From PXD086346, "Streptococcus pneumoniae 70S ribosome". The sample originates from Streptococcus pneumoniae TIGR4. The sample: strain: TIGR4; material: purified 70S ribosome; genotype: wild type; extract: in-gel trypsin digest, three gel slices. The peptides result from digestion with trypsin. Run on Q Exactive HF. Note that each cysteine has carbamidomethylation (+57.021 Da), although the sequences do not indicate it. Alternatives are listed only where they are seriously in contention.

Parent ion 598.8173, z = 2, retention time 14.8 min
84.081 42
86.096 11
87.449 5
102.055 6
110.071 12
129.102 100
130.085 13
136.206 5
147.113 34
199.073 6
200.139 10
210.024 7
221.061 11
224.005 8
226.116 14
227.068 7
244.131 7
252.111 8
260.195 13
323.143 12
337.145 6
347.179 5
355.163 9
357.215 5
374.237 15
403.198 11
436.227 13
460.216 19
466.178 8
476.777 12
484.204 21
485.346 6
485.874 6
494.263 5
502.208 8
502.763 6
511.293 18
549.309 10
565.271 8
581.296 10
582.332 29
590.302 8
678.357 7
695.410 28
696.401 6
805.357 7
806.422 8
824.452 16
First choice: EDKELAHNIK
Confidence: secure
Mods: none; Formula: C51H85N15O18; Theoretical neutral mass: 1195.6197 Da; Matched intensity: 73%; Cleavages seen: 8 of 9; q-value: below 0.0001; Protein match: Lysozyme (lytC, A0A0H2XFA2); Residues: 328-337; Protein's organism: Streptococcus pneumoniae; Observed mass: 1195.620 Da; Order taken from the database: E1-D2
Matched peaks: 84.081: immonium K-NH3, 86.096: immonium L/I, 102.055: a1, 110.071: immonium H, 129.102: y1-H2O, 130.085: y1-NH3, 147.113: y1, 227.068: b2-H2O, 260.195: y2, 323.143: internal AHN, 355.163: b3-H2O, 357.215: y3-NH3, 374.237: y3, 403.198: b7-H2O²⁺, 436.227: internal LAHN, 460.216: b8-H2O²⁺, 476.777: y8²⁺, 484.204: b4-H2O, 494.263: y4-NH3, 502.208: b4, 511.293: y4, 582.332: y5, 590.302: precursor-NH3²⁺, 695.410: y6, 824.452: y7